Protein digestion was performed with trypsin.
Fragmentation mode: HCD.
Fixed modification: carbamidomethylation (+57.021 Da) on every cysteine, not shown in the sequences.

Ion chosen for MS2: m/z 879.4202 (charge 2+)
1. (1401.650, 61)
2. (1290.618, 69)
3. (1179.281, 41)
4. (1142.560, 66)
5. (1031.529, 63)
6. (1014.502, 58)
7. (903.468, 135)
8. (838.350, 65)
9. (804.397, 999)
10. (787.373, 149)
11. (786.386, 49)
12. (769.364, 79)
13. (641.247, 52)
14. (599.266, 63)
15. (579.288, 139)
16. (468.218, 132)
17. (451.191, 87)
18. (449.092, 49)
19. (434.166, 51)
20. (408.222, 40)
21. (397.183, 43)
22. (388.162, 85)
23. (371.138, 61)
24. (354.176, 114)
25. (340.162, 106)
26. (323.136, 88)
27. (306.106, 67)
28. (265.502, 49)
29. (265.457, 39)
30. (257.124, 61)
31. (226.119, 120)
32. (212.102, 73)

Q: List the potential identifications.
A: NPQQMQQVPQGNNFK 0.99

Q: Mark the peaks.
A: 408.222 is y(3), 579.288 is y(5), 804.397 is y(7), 903.468 is y(8), 1031.529 is y(9), 1290.618 is y(11), 212.102 is b(2), 340.162 is b(3), 468.218 is b(4), 599.266 is b(5), 787.373 is y(7)-NH3, 1014.502 is y(9)-NH3, 1142.560 is y(10)-NH3, 1401.650 is y(12)-NH3, 323.136 is b(3)-NH3, 451.191 is b(4)-NH3, 838.350 is b(7)-NH3, 226.119 is int. PQ, 257.124 is int. QQ, 354.176 is int. PQQ, 388.162 is int. QQM, 397.183 is int. PQGN

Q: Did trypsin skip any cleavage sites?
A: No, none.